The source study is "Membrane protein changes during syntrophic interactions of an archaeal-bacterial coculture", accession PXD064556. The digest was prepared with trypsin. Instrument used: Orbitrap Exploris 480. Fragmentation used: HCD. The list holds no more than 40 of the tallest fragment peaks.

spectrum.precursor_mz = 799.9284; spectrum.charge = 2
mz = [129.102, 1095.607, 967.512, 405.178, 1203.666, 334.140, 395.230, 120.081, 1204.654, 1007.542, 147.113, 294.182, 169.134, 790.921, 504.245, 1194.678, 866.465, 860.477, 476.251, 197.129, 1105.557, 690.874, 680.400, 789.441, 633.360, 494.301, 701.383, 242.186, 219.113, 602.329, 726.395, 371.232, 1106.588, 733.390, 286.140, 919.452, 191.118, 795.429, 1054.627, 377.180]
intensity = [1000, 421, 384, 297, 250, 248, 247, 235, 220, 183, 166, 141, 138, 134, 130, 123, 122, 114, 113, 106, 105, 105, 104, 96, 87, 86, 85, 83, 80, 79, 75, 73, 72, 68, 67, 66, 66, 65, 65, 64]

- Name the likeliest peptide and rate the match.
  FADAVKTADSVVTFK (99%)

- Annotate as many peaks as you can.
  immonium F: 120.081
y1-H2O: 129.102
y1: 147.113
a2: 191.118
b2: 219.113
internal-DAV: 286.140
y2: 294.182
b3: 334.140
a4: 377.180
y3: 395.230
b4: 405.178
a5: 476.251
y4: 494.301
b5: 504.245
y12(2+): 633.360
y6: 680.400
y13(2+): 690.874
y14(2+): 726.395
b7: 733.390
p-H2O(2+): 790.921
y7: 795.429
y8: 866.465
b9: 919.452
y9: 967.512
y10: 1095.607
b11: 1105.557
y11: 1194.678

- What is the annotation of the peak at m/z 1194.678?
  For m/z 1194.678, the assignment is y11: the last 11 residues (VKTADSVVTFK), charge 1+.